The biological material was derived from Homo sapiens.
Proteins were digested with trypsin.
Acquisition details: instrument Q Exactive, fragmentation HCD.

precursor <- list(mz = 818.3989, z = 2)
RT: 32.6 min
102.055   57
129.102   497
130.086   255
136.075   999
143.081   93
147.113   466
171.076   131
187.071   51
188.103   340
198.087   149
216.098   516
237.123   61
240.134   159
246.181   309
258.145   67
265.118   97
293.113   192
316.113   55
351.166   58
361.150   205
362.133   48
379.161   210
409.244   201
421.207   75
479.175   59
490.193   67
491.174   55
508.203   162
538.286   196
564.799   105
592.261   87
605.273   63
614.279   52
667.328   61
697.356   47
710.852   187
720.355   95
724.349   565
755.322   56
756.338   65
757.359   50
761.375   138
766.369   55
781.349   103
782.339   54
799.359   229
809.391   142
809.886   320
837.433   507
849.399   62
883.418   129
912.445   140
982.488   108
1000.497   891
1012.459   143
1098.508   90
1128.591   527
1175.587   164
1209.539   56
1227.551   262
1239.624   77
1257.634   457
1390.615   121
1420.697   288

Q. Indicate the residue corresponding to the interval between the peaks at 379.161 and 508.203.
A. That is a gap of 129.042, so it matches glutamate (E) (residue mass 129.043).

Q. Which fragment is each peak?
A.
| m/z | ion |
|---|---|
| 102.06 | immonium E |
| 129.10 | y1-H2O |
| 130.09 | y1-NH3 |
| 136.08 | immonium Y |
| 147.11 | y1 |
| 187.07 | internal GE |
| 188.10 | a2 |
| 198.09 | b2-H2O |
| 216.10 | b2 |
| 237.12 | internal TY-CO |
| 240.13 | internal EK-H2O |
| 246.18 | y2 |
| 258.15 | internal EK |
| 265.12 | internal TY |
| 293.11 | internal YE |
| 316.11 | internal GEE |
| 351.17 | a3 |
| 361.15 | b3-H2O |
| 362.13 | b3-NH3 |
| 379.16 | b3 |
| 409.24 | y3 |
| 421.21 | internal YEK |
| 479.18 | internal GEEY |
| 490.19 | b4-H2O |
| 491.17 | b4-NH3 |
| 508.20 | b4 |
| 538.29 | y4 |
| 564.80 | y9 2+ |
| 605.27 | b10-H2O 2+ |
| 614.28 | b10 2+ |
| 667.33 | y5 |
| 710.85 | y11 2+ |
| 724.35 | y6 |
| 761.38 | y12 2+ |
| 781.35 | b6-H2O |
| 782.34 | b6-NH3 |
| 799.36 | b6 |
| 809.39 | prec-H2O 2+ |
| 809.89 | prec-NH3 2+ |
| 837.43 | y7 |
| 912.45 | b7 |
| 982.49 | y8-H2O |
| 1000.50 | y8 |
| 1098.51 | b9 |
| 1128.59 | y9 |
| 1209.54 | b10-H2O |
| 1227.55 | b10 |
| 1239.62 | y10-H2O |
| 1257.63 | y10 |
| 1390.62 | b11 |
| 1420.70 | y11 |

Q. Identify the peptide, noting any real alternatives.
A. NTYEKYLGEEYVK
Chance of being right: 99%

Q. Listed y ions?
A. y1, y2, y3, y4, y5, y6, y7, y8, y9, y10, y11 and y12.